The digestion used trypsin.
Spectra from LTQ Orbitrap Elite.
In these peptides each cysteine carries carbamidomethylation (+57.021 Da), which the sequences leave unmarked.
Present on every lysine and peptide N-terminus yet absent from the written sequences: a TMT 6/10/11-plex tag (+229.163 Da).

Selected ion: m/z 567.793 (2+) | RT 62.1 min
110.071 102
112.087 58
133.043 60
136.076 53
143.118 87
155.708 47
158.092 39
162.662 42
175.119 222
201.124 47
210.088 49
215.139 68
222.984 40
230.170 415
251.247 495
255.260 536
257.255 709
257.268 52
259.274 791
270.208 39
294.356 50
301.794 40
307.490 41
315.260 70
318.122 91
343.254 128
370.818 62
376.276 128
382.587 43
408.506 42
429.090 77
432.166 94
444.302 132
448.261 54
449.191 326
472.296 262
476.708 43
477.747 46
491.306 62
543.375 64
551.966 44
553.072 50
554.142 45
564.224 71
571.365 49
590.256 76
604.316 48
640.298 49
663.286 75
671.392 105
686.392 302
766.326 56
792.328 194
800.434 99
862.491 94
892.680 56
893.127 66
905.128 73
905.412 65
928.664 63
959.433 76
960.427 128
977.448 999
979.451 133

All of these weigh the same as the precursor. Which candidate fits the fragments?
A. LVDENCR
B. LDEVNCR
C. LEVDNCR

C
Matched b and y ions stand at 6 for A, 6 for B and 10 for C.

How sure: secure, 99%
Peak annotations: cleaved tag 230.170 | y3+ 449.191 | b4+ 686.392 | b2+ 472.296 | y1+ 175.119 | y6+ 792.328 | a2+ 444.302 | b1+ 343.254 | b5+ 800.434 | y3-NH3+ 432.166 | y2-NH3+ 318.122 | y5+ 663.286 | y4+ 564.224 | a1+ 315.260 | a3+ 543.375 | imm C(cam) 133.043 | imm R-NH3 112.087 | b3+ 571.365 | y1-NH3+ 158.092